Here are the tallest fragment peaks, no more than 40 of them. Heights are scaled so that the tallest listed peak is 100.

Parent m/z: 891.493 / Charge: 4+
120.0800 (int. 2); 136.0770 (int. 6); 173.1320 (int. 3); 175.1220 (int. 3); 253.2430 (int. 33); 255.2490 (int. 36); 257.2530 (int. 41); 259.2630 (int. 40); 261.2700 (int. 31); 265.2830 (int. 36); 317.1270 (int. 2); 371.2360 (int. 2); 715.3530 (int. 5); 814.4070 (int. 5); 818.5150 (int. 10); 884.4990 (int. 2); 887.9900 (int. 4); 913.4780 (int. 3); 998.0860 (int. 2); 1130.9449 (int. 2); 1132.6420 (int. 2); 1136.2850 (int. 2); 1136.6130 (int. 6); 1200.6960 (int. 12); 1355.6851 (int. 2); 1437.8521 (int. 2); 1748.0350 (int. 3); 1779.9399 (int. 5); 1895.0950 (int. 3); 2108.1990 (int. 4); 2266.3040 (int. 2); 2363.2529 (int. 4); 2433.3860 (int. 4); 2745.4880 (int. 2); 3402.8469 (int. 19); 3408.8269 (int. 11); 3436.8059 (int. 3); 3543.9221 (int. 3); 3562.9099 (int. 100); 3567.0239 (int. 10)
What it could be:
1. [TMTpro]-C[Carbamidomethyl]SYVVTN[Deamidated]GLGVNVFK[TMTpro]DPVADPNK[TMTpro]R (prob. 70%)
2. [TMTpro]-C[Carbamidomethyl]SYVVTNGLGVNVFK[TMTpro]DPVADPNK[TMTpro]R as its M+1 isotope (prob. 10%)
3. another sequence or form (prob. 20%)
A deamidated peptide is hard to tell from a heavier isotope of the unmodified one.
Observed mass: 3561.943 Da
Fragment annotation, taking the likeliest candidate: imm F = 120.0800; imm Y = 136.0770; y1+ = 175.1220; b3+ = 715.3530; b4+ = 814.4070; y4+ = 818.5150; b5+ = 913.4780; y15++ = 1132.6420; y8+ = 1200.6960; y10+ = 1748.0350; y11+ = 1895.0950; y13+ = 2108.1990; b16+ = 2363.2529; b20+ = 2745.4880

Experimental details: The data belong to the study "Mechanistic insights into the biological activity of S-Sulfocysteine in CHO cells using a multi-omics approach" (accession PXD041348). Organism(s): Cricetulus griseus. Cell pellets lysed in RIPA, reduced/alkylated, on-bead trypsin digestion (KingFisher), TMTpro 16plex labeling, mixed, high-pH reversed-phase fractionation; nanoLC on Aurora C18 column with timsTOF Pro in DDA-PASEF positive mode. Experimental condition: run type: fraction series; strain: CHO-K1 GS; material: cells; extract: tryptic peptides, high pH reversed-phase fraction; fraction: fraction 4. Proteins were digested with trypsin. MS used: timsTOF Pro.